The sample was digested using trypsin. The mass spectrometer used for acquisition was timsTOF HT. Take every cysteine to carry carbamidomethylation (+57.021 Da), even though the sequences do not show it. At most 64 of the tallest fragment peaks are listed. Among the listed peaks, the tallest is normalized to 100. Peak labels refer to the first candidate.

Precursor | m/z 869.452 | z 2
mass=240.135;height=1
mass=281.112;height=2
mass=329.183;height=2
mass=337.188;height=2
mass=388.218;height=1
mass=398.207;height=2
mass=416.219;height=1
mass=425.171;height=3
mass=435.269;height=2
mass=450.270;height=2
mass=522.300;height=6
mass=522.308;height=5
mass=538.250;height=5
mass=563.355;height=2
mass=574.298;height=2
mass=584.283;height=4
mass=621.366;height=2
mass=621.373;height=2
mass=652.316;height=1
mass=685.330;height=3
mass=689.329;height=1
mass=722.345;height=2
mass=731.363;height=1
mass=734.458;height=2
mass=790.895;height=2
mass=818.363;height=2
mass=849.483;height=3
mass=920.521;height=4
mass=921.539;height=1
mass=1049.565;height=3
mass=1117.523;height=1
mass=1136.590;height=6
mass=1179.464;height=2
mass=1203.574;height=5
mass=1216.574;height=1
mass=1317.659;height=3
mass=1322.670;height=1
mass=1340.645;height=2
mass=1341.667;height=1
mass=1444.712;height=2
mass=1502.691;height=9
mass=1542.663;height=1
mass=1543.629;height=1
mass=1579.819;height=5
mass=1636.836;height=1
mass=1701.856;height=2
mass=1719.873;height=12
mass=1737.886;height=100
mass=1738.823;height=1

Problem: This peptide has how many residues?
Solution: Number of residues: 16.

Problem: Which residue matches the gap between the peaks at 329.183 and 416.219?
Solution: gap=87.036; residue=serine (S); residue mass=87.032

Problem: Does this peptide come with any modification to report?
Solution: No.

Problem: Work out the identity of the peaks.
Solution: y3 +FLR 435.269, y4 +S 522.300, y5 +V 621.373, y6 +L 734.458, y7 +D 849.483, y8 +A 920.521, y9 +E 1049.565, y10 +S 1136.590, y11 +W 1322.670, y14 +LGS 1579.819, y15 +G 1636.836, b4 329.183, b5 +S 416.219, b7 +WS 689.329, b8 +E 818.363, b11 +ADL 1117.523, b12 +V 1216.574, b5-H2O 398.207, b6-H2O 584.283, a5 388.218, parent 1737.886

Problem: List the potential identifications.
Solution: TGLGSWSEADLVSFLR - high

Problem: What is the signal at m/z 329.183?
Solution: m/z 329.183: b4, the first 4 residues (TGLG), charge 1+.

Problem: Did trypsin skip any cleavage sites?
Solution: There are none.

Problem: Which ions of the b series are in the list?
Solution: b4, b5, b7, b8, b11 and b12.

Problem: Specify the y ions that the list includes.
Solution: y3, y4, y5, y6, y7, y8, y9, y10, y11, y14 and y15.